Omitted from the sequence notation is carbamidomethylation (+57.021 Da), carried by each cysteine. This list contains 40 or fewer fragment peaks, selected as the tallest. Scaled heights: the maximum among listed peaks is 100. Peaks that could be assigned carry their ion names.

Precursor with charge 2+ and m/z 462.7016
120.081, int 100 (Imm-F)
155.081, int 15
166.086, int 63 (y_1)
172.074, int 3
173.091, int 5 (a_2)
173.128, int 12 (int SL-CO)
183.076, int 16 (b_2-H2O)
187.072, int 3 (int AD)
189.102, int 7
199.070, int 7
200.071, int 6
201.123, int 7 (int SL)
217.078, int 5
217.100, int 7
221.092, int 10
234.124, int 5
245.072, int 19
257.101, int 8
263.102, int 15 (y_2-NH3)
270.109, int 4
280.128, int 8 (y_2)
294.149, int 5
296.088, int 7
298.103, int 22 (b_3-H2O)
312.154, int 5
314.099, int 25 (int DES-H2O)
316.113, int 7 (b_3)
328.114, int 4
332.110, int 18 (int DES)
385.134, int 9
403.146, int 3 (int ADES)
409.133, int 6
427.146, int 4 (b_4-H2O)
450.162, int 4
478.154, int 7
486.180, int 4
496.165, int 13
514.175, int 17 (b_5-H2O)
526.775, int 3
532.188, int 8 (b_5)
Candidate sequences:
- EADESLNF, firm
Molecular formula: C39H57N9O17 | Share of listed intensity explained: 67% | Bonds covered: 4 of 7 | From protein: Talin-1 (TLN1, Q9Y490) | Protein positions: 2334-2341 | Stretches of unproven order: E1-D3, E4-S5

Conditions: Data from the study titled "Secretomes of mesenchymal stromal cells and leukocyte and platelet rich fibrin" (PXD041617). organism=Homo sapiens. Sample conditions: material: L-PRF conditioned medium; extract: conditioned medium, 3 kDa ultrafiltration. The protease here was trypsin. The spectra come from LTQ Orbitrap Elite, and fragmentation was by HCD.